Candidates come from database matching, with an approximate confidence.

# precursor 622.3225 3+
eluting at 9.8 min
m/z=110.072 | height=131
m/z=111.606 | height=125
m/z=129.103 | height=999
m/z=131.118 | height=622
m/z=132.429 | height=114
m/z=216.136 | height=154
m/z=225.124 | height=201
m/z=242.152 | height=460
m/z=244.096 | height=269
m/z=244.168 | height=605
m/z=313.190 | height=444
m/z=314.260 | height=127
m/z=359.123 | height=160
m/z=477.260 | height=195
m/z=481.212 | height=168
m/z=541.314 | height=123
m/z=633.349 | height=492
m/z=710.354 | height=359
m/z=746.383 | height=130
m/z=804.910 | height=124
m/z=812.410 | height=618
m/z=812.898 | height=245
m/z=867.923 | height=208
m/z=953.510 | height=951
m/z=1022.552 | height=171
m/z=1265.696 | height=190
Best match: LQDQDPSKPGYYTKPK
Confidence: highly likely
Monoisotopic mass: 1863.9367 Da
Precursor error: +4.8 ppm
Backbone bonds with an ion: 5 of 15
Organism: Saccharomyces cerevisiae
Neutral mass: 1863.946 Da
Residues whose order the peaks leave open: L1-Q2, D3-D5, P6-S7, P9-K14, P15-K16
Peak annotations: 129.103 = y(1)-18; 216.136 = SK internal; 225.124 = b(2)-17; 242.152 = b(2); 244.096 = QD internal; 244.168 = y(2); 313.190 = PSK internal; 359.123 = DQD internal; 477.260 = y(8)^2; 481.212 = PGYY internal; 541.314 = y(9)^2; 633.349 = y(11)^2; 710.354 = PGYYTK internal; 746.383 = y(13)-17^2; 812.410 = y(14)^2; 867.923 = y(15)-17^2; 953.510 = y(8); 1265.696 = y(11)

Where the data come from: Taxon: Saccharomyces cerevisiae. Percoll-gradient purified mitochondria from YPGlyA-grown cells, guanidine lysis, acetone precipitation, tryptic digestion; Evosep One with Orbitrap Exploris 480, DDA positive mode; searches include phosphoadenosine (HKSTY) and phosphorylation variable modifications. Protein digestion was performed with trypsin. Fragmentation was carried out by HCD.